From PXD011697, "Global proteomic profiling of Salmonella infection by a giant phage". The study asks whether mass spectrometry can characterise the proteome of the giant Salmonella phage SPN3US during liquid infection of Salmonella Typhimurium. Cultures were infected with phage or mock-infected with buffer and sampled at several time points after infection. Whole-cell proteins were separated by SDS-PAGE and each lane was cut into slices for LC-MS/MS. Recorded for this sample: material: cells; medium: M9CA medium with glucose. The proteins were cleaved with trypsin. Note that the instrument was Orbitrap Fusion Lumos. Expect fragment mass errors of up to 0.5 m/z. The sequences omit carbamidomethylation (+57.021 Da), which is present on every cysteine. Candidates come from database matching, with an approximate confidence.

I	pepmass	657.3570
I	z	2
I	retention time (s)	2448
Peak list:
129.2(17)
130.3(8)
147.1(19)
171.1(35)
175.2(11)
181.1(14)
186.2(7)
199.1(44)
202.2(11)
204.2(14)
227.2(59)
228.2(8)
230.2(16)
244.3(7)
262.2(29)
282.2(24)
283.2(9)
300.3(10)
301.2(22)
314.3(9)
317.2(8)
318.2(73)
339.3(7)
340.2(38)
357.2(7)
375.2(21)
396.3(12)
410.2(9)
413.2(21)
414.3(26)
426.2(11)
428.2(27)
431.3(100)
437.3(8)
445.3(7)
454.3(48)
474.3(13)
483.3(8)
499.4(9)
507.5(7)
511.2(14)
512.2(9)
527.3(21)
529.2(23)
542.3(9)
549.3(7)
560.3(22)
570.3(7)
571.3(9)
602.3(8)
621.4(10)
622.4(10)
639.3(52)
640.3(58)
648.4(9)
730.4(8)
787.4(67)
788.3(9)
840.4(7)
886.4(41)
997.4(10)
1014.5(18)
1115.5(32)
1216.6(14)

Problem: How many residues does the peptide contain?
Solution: A total of 12 residues.

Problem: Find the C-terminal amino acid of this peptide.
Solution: The residue is lysine (K).

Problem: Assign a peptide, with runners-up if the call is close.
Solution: PTTQVGQQVLDK, 99%

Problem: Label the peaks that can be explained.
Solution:
787.4 y7
199.1 b2
886.4 y8
171.1 a2
1115.5 y10
262.2 y2
428.2 b4
282.2 b3-18
527.3 b5
375.2 y3
147.1 y1
1014.5 y9
1216.6 y11
181.1 b2-18
474.3 y4
300.3 b3
648.4 parent-18^2
410.2 b4-18
788.3 y7 isotope
602.3 y5
730.4 y6
357.2 y3-18
549.3 y10-18^2
840.4 b8
244.3 y2-18

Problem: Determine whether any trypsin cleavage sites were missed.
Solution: Missed cleavages: none.

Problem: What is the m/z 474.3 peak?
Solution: The m/z 474.3 peak is y4, meaning the last 4 residues (VLDK), charge 1+.

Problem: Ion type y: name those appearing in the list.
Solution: y1, y2, y3, y4, y5, y6, y7, y8, y9, y10 and y11.